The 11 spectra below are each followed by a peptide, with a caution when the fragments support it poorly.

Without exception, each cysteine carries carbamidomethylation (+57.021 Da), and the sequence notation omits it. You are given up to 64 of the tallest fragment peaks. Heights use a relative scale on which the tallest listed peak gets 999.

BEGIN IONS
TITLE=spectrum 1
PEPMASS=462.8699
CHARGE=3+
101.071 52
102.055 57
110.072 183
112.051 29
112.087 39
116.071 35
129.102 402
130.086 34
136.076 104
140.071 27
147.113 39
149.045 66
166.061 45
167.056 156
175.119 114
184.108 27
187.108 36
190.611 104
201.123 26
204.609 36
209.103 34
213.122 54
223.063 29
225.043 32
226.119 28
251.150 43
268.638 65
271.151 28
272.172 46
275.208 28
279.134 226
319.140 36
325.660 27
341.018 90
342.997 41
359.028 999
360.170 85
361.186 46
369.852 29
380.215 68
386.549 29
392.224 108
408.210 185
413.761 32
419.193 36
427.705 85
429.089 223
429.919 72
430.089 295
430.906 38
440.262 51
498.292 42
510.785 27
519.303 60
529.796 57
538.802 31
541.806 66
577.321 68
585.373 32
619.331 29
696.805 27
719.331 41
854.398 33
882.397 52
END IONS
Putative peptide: RGGHQNS[Phospho]YKPY, probability 95%
Modifications: phosphorylation on S7
Annotation:
- Imm-Q, 101.071
- Imm-H, 110.072
- Imm-R-NH3, 112.087
- b4++, 204.609
- b5++, 268.638
- b3, 271.151
- y2, 279.134
- b6++, 325.660
- b7-H3PO4++, 360.170
- a4, 380.215
- b4, 408.210
- b7-H3PO4, 719.331
- b8-H3PO4, 882.397

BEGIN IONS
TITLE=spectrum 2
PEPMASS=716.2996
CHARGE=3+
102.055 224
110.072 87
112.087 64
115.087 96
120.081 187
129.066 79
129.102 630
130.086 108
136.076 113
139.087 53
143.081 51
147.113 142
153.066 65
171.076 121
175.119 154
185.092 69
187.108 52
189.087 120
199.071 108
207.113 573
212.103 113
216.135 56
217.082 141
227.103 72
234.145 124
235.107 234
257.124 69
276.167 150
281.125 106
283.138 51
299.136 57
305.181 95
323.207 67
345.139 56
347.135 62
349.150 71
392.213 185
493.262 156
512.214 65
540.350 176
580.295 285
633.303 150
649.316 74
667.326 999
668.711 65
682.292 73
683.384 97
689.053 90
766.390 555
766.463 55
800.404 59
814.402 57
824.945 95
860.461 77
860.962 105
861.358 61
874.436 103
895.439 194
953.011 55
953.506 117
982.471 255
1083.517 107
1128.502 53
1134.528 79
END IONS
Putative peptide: SFNYS[Phospho]PNSSTSEVSSTSASK, probability 70%; or SFNYSPNS[Phospho]STSEVSSTSASK, probability 15%; or SFNYSPNSS[Phospho]TSEVSSTSASK, probability 10%
Localization is not certain.
Annotation (best match):
- Imm-E, 102.055
- Imm-F, 120.081
- y1-H2O, 129.102
- y1-NH3, 130.086
- Imm-Y, 136.076
- y1, 147.113
- int ST-H2O, 171.076
- int VS, 187.108
- int ST, 189.087
- int SE-H2O, 199.071
- a2, 207.113
- int PN, 212.103
- y2-H2O, 216.135
- int SE, 217.082
- y2, 234.145
- b2, 235.107
- int PNS-H2O, 281.125
- int PNS, 299.136
- y3, 305.181
- b3, 349.150
- y4, 392.213
- y5, 493.262
- b4, 512.214
- y6, 580.295
- y7-H2O, 649.316
- y7, 667.326
- y8, 766.390
- y9, 895.439
- y10, 982.471
- y11, 1083.517

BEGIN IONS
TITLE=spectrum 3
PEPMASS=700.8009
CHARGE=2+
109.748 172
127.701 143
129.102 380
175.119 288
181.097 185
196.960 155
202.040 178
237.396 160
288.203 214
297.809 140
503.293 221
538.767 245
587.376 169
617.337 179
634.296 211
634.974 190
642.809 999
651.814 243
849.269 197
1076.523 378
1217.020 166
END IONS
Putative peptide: unassigned

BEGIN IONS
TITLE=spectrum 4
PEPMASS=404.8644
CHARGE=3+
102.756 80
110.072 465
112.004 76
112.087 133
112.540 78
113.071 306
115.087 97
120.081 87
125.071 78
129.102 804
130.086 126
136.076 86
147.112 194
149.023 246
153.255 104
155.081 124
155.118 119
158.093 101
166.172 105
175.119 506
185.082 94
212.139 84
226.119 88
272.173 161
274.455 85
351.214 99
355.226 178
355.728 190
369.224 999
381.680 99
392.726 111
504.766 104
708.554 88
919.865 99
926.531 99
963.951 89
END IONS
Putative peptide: unassigned

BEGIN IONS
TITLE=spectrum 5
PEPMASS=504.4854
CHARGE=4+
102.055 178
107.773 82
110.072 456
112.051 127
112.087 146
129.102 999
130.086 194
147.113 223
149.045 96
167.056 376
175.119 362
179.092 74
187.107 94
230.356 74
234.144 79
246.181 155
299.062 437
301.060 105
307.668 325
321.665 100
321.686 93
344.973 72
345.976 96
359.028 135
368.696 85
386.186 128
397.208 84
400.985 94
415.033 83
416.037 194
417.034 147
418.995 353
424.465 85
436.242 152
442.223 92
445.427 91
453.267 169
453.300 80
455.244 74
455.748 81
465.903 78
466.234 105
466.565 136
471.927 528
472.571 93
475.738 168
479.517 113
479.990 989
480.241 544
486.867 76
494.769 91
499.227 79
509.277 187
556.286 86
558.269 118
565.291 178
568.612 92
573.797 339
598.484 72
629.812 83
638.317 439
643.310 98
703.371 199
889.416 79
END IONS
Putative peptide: unknown

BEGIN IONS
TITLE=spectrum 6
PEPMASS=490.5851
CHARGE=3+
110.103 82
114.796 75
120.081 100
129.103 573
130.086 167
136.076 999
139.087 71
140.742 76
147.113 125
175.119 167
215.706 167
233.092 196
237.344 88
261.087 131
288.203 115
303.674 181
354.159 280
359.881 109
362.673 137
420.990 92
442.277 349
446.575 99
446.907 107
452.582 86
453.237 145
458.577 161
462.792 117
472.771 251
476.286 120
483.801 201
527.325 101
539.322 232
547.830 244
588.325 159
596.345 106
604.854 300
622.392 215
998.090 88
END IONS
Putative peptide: none found

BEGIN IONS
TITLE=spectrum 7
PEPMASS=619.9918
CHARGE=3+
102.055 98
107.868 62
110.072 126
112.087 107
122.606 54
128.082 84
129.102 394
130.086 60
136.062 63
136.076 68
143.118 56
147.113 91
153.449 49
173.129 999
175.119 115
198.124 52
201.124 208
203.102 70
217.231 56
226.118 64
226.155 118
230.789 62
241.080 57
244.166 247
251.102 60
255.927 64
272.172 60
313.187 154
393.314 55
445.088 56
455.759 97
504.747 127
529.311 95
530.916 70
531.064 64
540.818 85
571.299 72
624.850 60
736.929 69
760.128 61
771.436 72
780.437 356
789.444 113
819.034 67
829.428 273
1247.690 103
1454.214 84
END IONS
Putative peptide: none found

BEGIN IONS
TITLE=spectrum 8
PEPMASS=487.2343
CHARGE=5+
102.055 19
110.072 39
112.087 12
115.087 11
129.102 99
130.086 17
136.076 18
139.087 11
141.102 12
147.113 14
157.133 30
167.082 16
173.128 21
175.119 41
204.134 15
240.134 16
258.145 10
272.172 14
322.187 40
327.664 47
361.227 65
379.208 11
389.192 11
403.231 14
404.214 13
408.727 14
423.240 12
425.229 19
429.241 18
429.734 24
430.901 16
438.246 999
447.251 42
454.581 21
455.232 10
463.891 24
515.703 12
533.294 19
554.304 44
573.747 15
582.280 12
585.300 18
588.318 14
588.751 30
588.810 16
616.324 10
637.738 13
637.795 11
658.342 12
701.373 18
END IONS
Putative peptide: not identified

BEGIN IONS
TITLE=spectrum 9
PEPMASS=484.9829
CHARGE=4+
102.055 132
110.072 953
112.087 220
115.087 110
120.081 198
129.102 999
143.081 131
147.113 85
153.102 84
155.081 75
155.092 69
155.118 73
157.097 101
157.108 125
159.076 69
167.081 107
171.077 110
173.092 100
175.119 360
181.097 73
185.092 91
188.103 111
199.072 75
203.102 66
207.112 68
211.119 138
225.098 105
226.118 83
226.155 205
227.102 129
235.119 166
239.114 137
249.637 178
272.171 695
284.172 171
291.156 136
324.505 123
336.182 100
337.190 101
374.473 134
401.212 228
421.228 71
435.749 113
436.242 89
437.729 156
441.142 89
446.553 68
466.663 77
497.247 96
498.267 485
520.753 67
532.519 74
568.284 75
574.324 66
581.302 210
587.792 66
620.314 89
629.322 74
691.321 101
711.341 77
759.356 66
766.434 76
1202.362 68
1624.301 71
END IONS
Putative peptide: unassigned

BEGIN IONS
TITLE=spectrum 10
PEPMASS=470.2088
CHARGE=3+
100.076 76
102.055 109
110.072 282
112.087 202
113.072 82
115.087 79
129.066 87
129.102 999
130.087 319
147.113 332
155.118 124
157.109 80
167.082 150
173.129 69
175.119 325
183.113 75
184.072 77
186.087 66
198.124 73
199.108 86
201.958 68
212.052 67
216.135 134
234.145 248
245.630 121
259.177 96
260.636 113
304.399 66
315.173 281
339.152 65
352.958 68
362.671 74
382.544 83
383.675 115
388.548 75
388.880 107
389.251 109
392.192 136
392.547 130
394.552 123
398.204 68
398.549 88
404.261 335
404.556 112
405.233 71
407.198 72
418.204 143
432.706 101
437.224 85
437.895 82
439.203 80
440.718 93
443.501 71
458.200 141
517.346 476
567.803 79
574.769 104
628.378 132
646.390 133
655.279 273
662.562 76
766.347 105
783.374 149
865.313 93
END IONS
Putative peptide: no confident match

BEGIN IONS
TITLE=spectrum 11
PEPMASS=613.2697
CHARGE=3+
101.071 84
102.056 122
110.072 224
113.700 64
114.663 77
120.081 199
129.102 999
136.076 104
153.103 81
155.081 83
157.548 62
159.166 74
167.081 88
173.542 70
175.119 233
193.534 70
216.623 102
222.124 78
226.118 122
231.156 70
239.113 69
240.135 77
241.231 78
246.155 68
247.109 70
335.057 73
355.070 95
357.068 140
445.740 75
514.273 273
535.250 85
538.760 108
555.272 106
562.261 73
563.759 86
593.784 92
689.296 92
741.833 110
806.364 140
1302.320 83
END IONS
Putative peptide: unknown

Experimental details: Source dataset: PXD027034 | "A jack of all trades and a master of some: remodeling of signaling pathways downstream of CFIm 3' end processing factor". The biological material was derived from Homo sapiens. Mass spectrometer used: Q Exactive HF.